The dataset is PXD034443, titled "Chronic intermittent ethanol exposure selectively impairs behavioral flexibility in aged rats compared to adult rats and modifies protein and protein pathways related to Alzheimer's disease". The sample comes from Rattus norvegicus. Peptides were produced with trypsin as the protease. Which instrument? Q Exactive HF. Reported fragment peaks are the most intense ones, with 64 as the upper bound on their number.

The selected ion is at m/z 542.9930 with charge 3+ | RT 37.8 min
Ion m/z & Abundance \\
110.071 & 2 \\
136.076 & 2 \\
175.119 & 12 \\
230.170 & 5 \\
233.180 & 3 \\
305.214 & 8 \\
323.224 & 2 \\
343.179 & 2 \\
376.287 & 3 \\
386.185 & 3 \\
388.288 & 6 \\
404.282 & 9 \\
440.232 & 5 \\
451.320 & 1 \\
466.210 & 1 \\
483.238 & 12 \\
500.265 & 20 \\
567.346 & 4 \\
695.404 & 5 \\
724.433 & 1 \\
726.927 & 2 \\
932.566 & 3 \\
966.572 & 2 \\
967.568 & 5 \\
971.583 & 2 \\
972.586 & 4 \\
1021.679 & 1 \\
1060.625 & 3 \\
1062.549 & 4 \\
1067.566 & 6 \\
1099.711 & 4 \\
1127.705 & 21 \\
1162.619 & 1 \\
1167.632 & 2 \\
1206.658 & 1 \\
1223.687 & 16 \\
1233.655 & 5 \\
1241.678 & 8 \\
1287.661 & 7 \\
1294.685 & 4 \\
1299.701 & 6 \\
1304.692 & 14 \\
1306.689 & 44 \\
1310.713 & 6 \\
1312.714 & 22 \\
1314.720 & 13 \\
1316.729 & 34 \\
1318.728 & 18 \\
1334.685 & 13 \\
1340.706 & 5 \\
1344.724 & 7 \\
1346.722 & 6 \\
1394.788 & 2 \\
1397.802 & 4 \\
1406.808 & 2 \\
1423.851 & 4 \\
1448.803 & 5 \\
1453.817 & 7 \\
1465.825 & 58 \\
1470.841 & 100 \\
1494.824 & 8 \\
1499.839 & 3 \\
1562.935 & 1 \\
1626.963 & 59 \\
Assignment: (+304.21)-VYQK(+304.21)PPMR, probability 99%
Monoisotopic mass: 1625.9573 Da; Mass error: -0.1 ppm; Bonds covered: 5 of 7; Stretches of unproven order: P5-M7
What each peak is: 175.119: y1 | 500.265: y4 | 932.566: y5 | 1060.625: y6 | 1223.687: y7 | 404.282: b1 | 567.346: b2 | 695.404: b3 | 1127.705: b4 | 726.927: b7^2 | 386.185: y3-17 | 483.238: y4-17 | 1206.658: y7-17 | 376.287: a1 | 1099.711: a4 | 1626.963: p | 136.076: immonium Y | 305.214: intact tag